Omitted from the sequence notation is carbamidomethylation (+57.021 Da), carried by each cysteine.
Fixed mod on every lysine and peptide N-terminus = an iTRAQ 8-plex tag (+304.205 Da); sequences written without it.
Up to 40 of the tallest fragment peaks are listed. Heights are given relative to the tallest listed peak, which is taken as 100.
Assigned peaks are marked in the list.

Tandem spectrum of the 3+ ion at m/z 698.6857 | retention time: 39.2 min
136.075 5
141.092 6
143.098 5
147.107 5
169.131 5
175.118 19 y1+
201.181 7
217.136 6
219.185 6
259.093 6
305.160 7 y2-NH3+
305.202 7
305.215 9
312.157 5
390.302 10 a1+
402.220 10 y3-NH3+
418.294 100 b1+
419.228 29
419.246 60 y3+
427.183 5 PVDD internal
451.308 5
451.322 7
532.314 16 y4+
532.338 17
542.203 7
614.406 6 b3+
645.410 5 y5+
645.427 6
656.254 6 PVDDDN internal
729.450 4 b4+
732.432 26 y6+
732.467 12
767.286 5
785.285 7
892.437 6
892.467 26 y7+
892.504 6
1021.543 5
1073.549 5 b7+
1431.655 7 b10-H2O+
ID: LPVDDDNECSLLPFR (very high, 99%)
Modifications: only the fixed ones
Molecular formula: C84[13C]7H144N23[15N]O30S
Theoretical neutral mass: 2093.0406 Da
Intensity explained: 63%
Backbone bonds with an ion: 10 of 14
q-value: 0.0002
Protein match: allantoinase (Ahy_B10g101038, A0A444WYF6)
Taxon: Arachis hypogaea
Neutral mass: 2093.035 Da

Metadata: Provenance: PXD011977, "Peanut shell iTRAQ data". The biological source of the sample is Arachis hypogaea. iTRAQ-labelled peptides pooled, fractionated by high-pH (pH 9.8) reversed-phase HPLC on a Prominence system, fractions analysed on a TripleTOF 5600. Conditions of this sample: run type: fraction series; material: shell; extract: high-pH reversed-phase peptide fraction; itraq channels: mixed treatment conditions. Protein cleavage by trypsin. The instrument in this experiment was TripleTOF 5600.